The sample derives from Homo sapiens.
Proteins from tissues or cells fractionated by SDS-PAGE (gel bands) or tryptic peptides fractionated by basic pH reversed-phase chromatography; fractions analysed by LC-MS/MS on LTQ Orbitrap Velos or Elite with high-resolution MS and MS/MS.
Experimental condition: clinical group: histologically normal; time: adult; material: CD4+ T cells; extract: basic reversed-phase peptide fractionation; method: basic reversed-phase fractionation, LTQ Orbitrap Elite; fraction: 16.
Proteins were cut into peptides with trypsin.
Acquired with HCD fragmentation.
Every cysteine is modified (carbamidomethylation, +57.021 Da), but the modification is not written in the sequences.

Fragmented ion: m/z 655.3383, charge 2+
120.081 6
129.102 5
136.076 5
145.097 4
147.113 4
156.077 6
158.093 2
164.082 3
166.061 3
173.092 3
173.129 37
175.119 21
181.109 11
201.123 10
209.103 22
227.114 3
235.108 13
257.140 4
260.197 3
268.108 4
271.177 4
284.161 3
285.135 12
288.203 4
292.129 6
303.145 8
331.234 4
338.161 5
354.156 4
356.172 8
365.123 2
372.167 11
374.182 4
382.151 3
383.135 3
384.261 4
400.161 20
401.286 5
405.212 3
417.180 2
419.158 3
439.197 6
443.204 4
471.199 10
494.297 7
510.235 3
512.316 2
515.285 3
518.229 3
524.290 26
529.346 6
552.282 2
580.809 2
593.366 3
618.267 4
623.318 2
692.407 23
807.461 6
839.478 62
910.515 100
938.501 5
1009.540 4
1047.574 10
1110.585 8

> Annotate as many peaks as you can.
120.081 → immonium F
136.076 → immonium Y
158.093 → y1-NH3
175.119 → y1
181.109 → internal-HA-CO
209.103 → internal-HA
235.108 → a2
257.140 → internal-FH-CO
271.177 → y2-NH3
285.135 → internal-FH
288.203 → y2
292.129 → internal-YQ
356.172 → internal-FHA
372.167 → a3
382.151 → b3-H2O
383.135 → b3-NH3
384.261 → y3-NH3
400.161 → b3
401.286 → y3
405.212 → internal-YQL
439.197 → internal-FYQ
443.204 → a4
471.199 → b4
510.235 → internal-AFYQ
512.316 → y4-NH3
524.290 → y8++
529.346 → y4
552.282 → internal-FYQL
618.267 → b5
692.407 → y5
839.478 → y6
910.515 → y7
1047.574 → y8

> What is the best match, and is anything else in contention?
N(deam)FHAFYQLLR, 0.99

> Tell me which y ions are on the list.
y1, y2, y3, y4, y5, y6, y7 and y8.

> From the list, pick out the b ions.
b3, b4 and b5.